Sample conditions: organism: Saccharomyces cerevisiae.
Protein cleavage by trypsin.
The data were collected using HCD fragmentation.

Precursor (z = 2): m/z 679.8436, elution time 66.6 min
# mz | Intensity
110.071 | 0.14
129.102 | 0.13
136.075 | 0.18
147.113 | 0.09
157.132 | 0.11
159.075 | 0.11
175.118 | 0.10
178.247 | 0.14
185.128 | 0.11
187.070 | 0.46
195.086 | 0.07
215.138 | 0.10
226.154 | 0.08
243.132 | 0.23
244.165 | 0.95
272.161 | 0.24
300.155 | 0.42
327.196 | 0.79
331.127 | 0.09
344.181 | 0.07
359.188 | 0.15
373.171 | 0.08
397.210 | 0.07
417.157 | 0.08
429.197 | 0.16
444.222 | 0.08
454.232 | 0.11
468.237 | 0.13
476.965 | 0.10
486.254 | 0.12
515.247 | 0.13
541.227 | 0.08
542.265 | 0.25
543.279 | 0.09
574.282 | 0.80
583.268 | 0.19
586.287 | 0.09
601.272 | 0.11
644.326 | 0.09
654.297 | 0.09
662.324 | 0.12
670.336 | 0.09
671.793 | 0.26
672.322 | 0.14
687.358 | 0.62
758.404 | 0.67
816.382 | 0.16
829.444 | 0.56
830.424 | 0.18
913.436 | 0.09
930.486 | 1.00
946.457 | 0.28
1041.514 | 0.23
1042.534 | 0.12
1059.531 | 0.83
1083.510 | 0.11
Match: DAIETAAISQDPK [99%]
Elemental formula: C57H95N15O23; Cleavages seen: 10 of 12; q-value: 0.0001; Neutral mass: 1357.673 Da; Residues whose order the peaks leave open: D1-A2, S9-Q10
Interpreted peaks:
  129.102 y1-H2O
  147.113 y1
  157.132 AI-CO internal
  159.075 a2
  185.128 AI internal
  187.070 b2
  215.138 IE-CO internal
  226.154 y2-H2O
  243.132 IE internal
  244.165 y2
  272.161 a3
  300.155 b3
  331.127 SQD internal
  344.181 IET internal
  359.188 y3
  373.171 ETAA internal
  429.197 b4
  574.282 y5
  583.268 b6-H2O
  644.326 a7
  670.336 y6-NH3
  672.322 b7
  758.404 y7
  829.444 y8
  930.486 y9
  1041.514 y10-H2O
  1059.531 y10